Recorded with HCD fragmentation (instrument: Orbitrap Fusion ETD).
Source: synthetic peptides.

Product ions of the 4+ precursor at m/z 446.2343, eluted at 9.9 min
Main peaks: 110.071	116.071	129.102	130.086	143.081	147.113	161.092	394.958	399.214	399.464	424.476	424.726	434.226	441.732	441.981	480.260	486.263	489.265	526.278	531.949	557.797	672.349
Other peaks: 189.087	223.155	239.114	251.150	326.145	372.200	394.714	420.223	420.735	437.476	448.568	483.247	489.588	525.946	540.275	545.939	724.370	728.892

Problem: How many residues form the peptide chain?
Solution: A total of 15 residues.

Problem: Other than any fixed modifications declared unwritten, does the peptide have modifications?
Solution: The answer is no.

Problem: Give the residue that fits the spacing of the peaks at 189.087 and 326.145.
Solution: The spacing of 137.058 matches histidine (H), whose residue mass is 137.059.

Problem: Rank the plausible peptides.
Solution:
1) STHLTQHHRIHTGEK, probability 99%

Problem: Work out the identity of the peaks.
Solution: H immonium = 110.071, y1-H2O = 129.102, y1-NH3 = 130.086, y1 = 147.113, a2 = 161.092, b2 = 189.087, int(HL-CO) = 223.155, int(TH) = 239.114, int(HL) = 251.150, b3 = 326.145, y9+++ = 372.200, y13++++ = 399.214, y13++++ iso1 = 399.464, y7++ = 420.735, y14++++ = 424.476, y14++++ iso1 = 424.726, y4 = 434.226, precursor-H2O++++ = 441.732, precursor-NH3++++ = 441.981, y11+++ = 448.568, y8-H2O++ = 480.260, y12+++ = 486.263, y8++ = 489.265, y13+++ = 531.949, b5 = 540.275, b14+++ = 545.939, y9++ = 557.797, y11++ = 672.349, y12++ = 728.892